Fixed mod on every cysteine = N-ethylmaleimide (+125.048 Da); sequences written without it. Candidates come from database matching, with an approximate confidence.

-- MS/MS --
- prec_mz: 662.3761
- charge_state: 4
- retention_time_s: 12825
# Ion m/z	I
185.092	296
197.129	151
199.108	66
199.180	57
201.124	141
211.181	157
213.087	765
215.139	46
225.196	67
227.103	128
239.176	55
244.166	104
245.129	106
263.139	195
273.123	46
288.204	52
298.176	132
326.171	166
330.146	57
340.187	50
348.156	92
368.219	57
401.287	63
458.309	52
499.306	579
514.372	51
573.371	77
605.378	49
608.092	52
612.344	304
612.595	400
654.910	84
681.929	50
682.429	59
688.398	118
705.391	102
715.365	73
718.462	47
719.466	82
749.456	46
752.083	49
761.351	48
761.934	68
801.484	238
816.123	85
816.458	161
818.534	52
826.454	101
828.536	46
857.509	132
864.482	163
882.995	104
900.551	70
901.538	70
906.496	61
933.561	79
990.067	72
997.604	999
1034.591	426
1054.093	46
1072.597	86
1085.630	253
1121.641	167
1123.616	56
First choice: LSPELQTLLEISAKLDDEHLIIR
Estimated confidence: probable
Mods: none
Formula: C118H200N30O38
Calculated mass: 2645.4640 Da
Precursor mass error: +4.3 ppm
Explained intensity: 24%
Bond coverage: 12 of 22
From protein: Obelus (obe, Q9VF56)
Residues: 222-244
Species: Drosophila melanogaster
Residues the ladder does not order: L1-S2, E4-L5, T7-L8, S12-K14, L15-H19, I22-R23
Peak assignments: 288.204: y_2; 401.287: y_3; 514.372: y_4; 1123.616: y_9; 705.391: y_12^2; 761.934: y_13^2; 826.454: y_14^2; 882.995: y_15^2; 990.067: y_17^2; 1054.093: y_18^2; 816.123: y_21^3; 612.344: y_21^4; 201.124: b_2; 298.176: b_3; 864.482: b_8-H2O; 612.595: y_21^4 isotope; 816.458: y_21^3 isotope

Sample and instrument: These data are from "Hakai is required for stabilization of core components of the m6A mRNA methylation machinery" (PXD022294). Sample: Drosophila melanogaster. Sample conditions: strain: S2R+; material: cells; genotype: control knockdown (lacZ dsRNA). The proteins had been digested by trypsin. MS instrument: Q Exactive Plus | fragmentation: HCD.